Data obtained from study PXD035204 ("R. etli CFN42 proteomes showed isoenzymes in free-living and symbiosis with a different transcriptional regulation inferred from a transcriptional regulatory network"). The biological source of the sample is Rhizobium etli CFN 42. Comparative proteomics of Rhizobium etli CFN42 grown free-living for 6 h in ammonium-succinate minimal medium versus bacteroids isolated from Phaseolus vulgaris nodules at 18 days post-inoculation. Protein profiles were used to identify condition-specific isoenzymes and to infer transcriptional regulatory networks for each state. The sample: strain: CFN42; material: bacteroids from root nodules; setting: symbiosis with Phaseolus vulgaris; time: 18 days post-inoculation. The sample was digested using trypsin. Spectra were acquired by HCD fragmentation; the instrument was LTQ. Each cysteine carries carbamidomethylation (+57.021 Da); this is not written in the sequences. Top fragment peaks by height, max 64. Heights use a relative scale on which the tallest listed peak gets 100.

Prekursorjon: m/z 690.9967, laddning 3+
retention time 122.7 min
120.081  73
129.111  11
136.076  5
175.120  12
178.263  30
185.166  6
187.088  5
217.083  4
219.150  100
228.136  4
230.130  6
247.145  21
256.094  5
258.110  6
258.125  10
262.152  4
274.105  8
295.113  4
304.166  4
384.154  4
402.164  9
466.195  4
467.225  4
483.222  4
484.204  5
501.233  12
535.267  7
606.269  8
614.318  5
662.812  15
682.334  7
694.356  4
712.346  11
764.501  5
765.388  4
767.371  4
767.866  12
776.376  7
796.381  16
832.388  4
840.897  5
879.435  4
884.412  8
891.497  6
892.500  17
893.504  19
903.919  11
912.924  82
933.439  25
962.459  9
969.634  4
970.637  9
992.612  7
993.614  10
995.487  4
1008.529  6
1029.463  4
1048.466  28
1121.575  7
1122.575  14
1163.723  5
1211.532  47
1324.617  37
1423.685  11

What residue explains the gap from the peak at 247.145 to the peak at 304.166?
The residue matching the gap of 57.021 is glycine (G), residue mass 57.021.

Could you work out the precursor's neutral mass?
2069.968 Da [(m/z − 1.00728) × 3].

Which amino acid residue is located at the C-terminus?
R, that is, arginine.

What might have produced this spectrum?
1) FVGSEQVLYDHNFCLSR 99%

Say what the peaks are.
m/z 175.120: y(1) +R
m/z 262.152: y(2) +S
m/z 535.267: y(4) +CL
m/z 682.334: y(5) +F
m/z 796.381: y(6) +N
m/z 933.439: y(7) +H
m/z 467.225: y(7)²⁺
m/z 1048.466: y(8) +D
m/z 1211.532: y(9) +Y
m/z 606.269: y(9)²⁺
m/z 1324.617: y(10) +L
m/z 662.812: y(10)²⁺
m/z 1423.685: y(11) +V
m/z 712.346: y(11)²⁺
m/z 776.376: y(12)²⁺ +Q
m/z 840.897: y(13)²⁺ +E
m/z 884.412: y(14)²⁺ +S
m/z 912.924: y(15)²⁺ +G
m/z 962.459: y(16)²⁺ +V
m/z 247.145: b(2) +FV
m/z 304.166: b(3) +G
m/z 767.371: y(12)-H2O²⁺
m/z 767.866: y(12)-NH3²⁺
m/z 832.388: y(13)-NH3²⁺
m/z 903.919: y(15)-H2O²⁺
m/z 219.150: a(2)
m/z 217.083: int(SE)
m/z 228.136: int(QV)
m/z 256.094: int(GSE-H2O)
m/z 258.110: int(EQ)
m/z 274.105: int(GSE)
m/z 402.164: int(GSEQ)
m/z 120.081: immonium F
m/z 136.076: immonium Y

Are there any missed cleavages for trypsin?
None present.

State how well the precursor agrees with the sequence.
theoretical_mz=690.9949; error=+2.6 ppm.

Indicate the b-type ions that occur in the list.
b2 and b3.

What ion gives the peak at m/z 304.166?
The peak at m/z 304.166 comes from b(3), that is, the first 3 residues (FVG), charge 1+.